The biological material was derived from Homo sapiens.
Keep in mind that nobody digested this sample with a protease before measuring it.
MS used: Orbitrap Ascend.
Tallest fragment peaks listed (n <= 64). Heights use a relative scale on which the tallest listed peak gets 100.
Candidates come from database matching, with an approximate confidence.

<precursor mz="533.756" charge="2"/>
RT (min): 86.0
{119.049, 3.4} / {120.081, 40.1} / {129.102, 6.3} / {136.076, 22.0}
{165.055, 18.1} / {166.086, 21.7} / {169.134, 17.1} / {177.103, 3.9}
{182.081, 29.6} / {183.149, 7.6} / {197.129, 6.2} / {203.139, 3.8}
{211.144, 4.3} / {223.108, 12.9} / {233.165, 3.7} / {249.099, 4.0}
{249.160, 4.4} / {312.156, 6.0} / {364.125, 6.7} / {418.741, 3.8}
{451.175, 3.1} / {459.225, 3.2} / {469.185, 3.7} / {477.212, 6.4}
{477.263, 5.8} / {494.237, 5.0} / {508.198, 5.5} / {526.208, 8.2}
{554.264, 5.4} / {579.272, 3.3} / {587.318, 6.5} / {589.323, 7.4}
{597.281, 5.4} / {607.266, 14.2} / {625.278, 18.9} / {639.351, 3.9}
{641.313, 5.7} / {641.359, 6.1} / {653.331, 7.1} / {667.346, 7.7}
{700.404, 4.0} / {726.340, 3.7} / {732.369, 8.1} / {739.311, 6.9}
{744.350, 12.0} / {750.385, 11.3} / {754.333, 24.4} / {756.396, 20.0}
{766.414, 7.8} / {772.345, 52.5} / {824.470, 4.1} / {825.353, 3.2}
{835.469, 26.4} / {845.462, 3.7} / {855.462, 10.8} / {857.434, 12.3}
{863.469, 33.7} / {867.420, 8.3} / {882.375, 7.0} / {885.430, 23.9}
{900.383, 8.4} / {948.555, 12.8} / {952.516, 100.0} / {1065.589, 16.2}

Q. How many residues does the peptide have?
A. Number of residues: 9.

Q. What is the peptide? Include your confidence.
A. EAMHGVFLY
Posterior probability: 99%
Next best: none

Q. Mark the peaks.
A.
772.35: b7
120.08: immonium F
182.08: y1
754.33: b7-H2O
885.43: b8
136.08: immonium Y
625.28: b6
607.27: b6-H2O
857.43: a8
744.35: a7
867.42: b8-H2O
526.21: b5
508.20: b5-H2O
597.28: a6
469.19: b4
451.18: b4-H2O

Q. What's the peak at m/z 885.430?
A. The peak at m/z 885.430 belongs to b8, i.e. the first 8 residues (EAMHGVFL), charge 1+.

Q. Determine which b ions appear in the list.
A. b4, b5, b6, b7 and b8.

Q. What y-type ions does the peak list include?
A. y1.